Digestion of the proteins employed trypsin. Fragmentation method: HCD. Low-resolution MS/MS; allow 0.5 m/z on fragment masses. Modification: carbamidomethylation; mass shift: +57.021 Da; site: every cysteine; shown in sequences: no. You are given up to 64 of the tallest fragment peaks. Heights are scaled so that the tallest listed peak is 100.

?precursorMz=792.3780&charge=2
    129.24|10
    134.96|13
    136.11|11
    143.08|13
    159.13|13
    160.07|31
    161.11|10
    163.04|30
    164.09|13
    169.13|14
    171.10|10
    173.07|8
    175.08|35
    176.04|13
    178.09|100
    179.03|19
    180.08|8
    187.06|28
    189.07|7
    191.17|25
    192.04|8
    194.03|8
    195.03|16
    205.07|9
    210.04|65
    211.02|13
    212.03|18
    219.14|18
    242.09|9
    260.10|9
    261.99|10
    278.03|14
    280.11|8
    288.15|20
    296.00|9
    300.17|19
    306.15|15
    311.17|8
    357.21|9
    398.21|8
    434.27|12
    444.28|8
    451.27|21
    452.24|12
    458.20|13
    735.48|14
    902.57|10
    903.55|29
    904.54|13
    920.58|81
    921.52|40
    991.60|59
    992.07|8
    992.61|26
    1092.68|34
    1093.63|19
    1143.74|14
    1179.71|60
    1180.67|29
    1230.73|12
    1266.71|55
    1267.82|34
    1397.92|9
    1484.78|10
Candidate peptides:
  VSMSSTAQGGNIFER (very high, 99%)
PTMs: none; Chemical formula: C65H106N20O24S; Monoisotopic mass: 1582.7410 Da; Mass error: +0.3 ppm; Matched intensity: 47%; Bond coverage: 10 of 14; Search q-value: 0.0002
Labelled peaks:
    129.24|10 "?"
    134.96|13 "?"
    136.11|11 "?"
    143.08|13 "?"
    159.13|13 "a2"
    160.07|31 "?"
    161.11|10 "?"
    163.04|30 "?"
    164.09|13 "?"
    169.13|14 "b2-H2O"
    171.10|10 "?"
    173.07|8 "?"
    175.08|35 "y1"
    176.04|13 "?"
    178.09|100 "?"
    179.03|19 "?"
    180.08|8 "?"
    187.06|28 "b2"
    189.07|7 "?"
    191.17|25 "?"
    192.04|8 "?"
    194.03|8 "?"
    195.03|16 "?"
    205.07|9 "?"
    210.04|65 "?"
    211.02|13 "?"
    212.03|18 "?"
    219.14|18 "?"
    242.09|9 "?"
    260.10|9 "?"
    261.99|10 "?"
    278.03|14 "?"
    280.11|8 "?"
    288.15|20 "?"
    296.00|9 "?"
    300.17|19 "b3-H2O"
    306.15|15 "?"
    311.17|8 "?"
    357.21|9 "?"
    398.21|8 "?"
    434.27|12 "y3-NH3"
    444.28|8 "?"
    451.27|21 "y3"
    452.24|12 "?"
    458.20|13 "?"
    735.48|14 "y6"
    902.57|10 "y8-H2O"
    903.55|29 "y8-NH3"
    904.54|13 "y8-NH3 M+1"
    920.58|81 "y8"
    921.52|40 "y8 M+1"
    991.60|59 "y9"
    992.07|8 "?"
    992.61|26 "?"
    1092.68|34 "y10"
    1093.63|19 "y10 M+1"
    1143.74|14 "?"
    1179.71|60 "y11"
    1180.67|29 "y11 M+1"
    1230.73|12 "?"
    1266.71|55 "y12"
    1267.82|34 "y12 M+1"
    1397.92|9 "?"
    1484.78|10 "y14"